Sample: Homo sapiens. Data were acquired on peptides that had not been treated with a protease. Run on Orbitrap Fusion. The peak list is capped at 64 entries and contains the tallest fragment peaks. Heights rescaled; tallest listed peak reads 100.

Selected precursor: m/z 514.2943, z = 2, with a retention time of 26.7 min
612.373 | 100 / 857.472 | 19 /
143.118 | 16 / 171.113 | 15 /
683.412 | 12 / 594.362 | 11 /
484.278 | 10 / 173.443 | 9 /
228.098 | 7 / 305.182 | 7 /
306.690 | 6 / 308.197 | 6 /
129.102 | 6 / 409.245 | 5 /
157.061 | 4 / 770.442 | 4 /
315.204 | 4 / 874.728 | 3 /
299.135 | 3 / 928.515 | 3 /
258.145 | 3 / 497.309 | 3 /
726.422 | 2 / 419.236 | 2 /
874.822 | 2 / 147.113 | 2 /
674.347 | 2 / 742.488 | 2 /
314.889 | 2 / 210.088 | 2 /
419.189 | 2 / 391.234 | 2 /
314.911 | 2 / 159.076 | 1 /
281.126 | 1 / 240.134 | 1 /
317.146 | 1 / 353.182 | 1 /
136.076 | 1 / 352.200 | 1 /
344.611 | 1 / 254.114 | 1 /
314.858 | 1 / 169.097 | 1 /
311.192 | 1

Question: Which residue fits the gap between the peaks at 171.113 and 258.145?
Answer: The spacing comes out at 87.032. That corresponds to serine (S), residue mass 87.032.

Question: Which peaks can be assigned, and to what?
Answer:
147.113: y1 +K
305.182: y3 +TG
612.373: y6 +PPL
306.690: y6²⁺
683.412: y7 +A
770.442: y8 +S
857.472: y9 +S
928.515: y10 +A
171.113: b2 +VA
258.145: b3 +S
129.102: y1-H2O
497.309: y5-H2O
594.362: y6-H2O
240.134: b3-H2O
143.118: a2
159.076: internal AS
169.097: internal AP
308.197: internal PPL
317.146: internal ASSA
353.182: internal SAPP
409.245: internal PPLT

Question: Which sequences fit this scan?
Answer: VASSAPPLTGK
Conf.: 99%
Runners-up: none

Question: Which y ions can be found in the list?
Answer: y1, y3, y6, y7, y8, y9 and y10.

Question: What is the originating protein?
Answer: POZ-, AT hook-, and zinc finger-containing protein 1 (PATZ1, Q9HBE1), residues 254 to 264.